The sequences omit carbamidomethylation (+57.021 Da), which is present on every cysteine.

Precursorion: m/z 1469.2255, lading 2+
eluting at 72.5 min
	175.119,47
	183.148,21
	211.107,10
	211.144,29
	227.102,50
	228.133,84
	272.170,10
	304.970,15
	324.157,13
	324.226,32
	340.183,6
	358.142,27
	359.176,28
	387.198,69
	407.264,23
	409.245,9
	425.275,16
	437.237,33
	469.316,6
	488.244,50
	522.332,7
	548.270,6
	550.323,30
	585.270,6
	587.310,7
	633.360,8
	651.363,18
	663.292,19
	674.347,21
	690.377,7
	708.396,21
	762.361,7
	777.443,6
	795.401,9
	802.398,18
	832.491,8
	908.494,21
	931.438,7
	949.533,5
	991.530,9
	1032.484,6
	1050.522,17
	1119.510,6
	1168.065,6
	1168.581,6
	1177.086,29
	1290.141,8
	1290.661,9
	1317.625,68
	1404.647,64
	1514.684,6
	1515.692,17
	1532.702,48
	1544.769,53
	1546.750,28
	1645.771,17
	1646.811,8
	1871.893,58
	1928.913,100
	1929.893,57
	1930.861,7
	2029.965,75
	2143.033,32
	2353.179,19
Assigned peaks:
175.119: y1
183.148: PL-CO internal
211.107: b2-NH3
211.144: PL internal
227.102: PE internal
228.133: b2
324.226: PLL internal
340.183: EPL internal
358.142: MPE internal
359.176: b3
387.198: y3
425.275: PLLT internal
437.237: PEPL internal
488.244: y4
550.323: PEPLL internal
585.270: b5
587.310: y5
674.347: y6
795.401: b7
802.398: y7
908.494: b8
931.438: y8
991.530: b9-H2O
1032.484: y9
1119.510: y10
1168.581: y22-NH3++
1177.086: y22++
1290.141: y24++
1317.625: y12
1404.647: y13
1514.684: y14-H2O
1515.692: y14-NH3
1532.702: y14
1645.771: y15
1871.893: y17
1928.913: y18
2029.965: y19
2143.033: y20
2353.179: y22
Best candidate: VQMPEPLLTGPEIQSPTSTEQSVTPDR (99%)
Modified residues: none | Chemical formula: C125H205N33O46S | Theoretical neutral mass: 2936.4437 Da | Mass error: -2.5 ppm | Explained intensity: 76% | Organism: Mus musculus | Observed mass: 2936.436 Da

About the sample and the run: The sample under study is from Mus musculus. Conditions of this sample: material: male germ cells; time: round spermatids; fraction: fraction 1. Proteins were cut into peptides with trypsin. The instrument was Q Exactive HF, and the fragmentation method was HCD.